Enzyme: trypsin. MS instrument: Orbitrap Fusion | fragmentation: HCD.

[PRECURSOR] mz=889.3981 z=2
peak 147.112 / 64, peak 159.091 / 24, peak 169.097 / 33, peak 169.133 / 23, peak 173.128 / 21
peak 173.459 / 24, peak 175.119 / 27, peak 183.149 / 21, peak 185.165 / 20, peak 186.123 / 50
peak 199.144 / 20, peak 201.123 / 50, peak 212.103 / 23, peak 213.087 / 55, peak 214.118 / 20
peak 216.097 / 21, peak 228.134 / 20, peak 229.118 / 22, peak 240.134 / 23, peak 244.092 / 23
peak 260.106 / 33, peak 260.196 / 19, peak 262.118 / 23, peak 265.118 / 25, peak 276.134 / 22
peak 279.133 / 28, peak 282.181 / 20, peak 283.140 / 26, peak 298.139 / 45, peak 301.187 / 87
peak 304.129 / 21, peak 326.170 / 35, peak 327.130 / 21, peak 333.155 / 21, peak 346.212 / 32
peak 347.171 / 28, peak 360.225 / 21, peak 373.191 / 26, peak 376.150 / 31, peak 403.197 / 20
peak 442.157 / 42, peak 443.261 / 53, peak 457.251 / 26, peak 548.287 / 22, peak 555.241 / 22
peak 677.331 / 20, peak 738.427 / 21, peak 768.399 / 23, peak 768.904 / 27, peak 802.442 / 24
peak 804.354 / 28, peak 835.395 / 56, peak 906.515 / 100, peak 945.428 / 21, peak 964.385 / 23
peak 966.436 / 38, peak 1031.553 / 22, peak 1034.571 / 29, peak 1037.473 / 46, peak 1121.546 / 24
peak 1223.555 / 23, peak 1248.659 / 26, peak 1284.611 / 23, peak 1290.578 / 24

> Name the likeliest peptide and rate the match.
LPDNDWAMSAEGMNVK (0.99)

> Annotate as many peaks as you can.
147.11  y(1)
835.40  y(8)
1037.47  y(10)
442.16  internal PDND
966.44  y(9)
326.17  b(3)
159.09  imm W
1223.56  y(11)
548.29  y(5)
555.24  b(5)
360.23  y(3)
183.15  a(2)
327.13  internal PDN
677.33  y(6)